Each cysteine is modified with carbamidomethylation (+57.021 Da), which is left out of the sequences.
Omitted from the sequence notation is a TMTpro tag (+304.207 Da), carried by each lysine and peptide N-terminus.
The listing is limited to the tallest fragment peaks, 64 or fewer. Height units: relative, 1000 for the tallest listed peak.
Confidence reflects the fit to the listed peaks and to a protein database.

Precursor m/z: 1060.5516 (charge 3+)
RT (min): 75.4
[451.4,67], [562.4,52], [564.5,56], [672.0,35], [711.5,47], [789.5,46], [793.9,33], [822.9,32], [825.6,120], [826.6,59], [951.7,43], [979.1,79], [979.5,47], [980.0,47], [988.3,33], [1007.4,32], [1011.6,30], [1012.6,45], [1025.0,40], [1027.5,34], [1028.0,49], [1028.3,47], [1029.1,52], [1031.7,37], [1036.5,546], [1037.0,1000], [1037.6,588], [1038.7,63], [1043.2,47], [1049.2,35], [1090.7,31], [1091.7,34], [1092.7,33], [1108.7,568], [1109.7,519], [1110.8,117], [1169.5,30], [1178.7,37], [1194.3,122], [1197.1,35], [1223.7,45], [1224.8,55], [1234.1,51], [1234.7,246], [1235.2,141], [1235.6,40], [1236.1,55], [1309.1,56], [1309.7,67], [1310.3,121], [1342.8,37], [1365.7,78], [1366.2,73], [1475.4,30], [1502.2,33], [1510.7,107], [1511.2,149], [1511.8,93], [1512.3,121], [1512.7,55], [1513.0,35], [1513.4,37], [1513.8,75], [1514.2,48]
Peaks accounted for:
451.4 y1 +K
564.5 y2 +L
711.5 y3 +F
825.6 y4 +N
1108.7 y7 +PSV
1223.7 y8 +D
1309.7 y23++
562.4 b3 +AGE
789.5 b5 +AR
979.1 b18++
1036.5 b19++ +D
1235.2 b23++
1090.7 y7-H2O
1091.7 y7-NH3
826.6 y4 isotope
Suggested sequence: AGEARPGPTAESASGPSEDPSVNFLK
Estimated probability: 90%
Mods: only the fixed ones
Formula: C125[13C]14H221N33[15N]4O47
Calculated monoisotopic mass: 3178.6392 Da
Error: -1.9 ppm
Explained intensity: 29%
Protein: Sequestosome-1 (SQSTM1, Q13501)
Position in protein: 213-238
Protein's organism: Homo sapiens
Neutral mass: 3178.633 Da
Order not fixed by the main ion series: A1-E3, A4-R5, P6-E18, P20-V22

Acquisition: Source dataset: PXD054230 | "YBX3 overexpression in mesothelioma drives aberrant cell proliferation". Species of origin: Homo sapiens. Conditions of this sample: material: cultured cells; extract: OOPS interface (RNA-bound proteins); mixed conditions: mesothelioma patient-derived cell lines 7T, 8T, 13T and healthy primary control cells. The proteins were cleaved with trypsin. How were the spectra acquired? On Orbitrap Fusion Lumos, using CID. The fragment scans are low resolution (about ±0.5 m/z).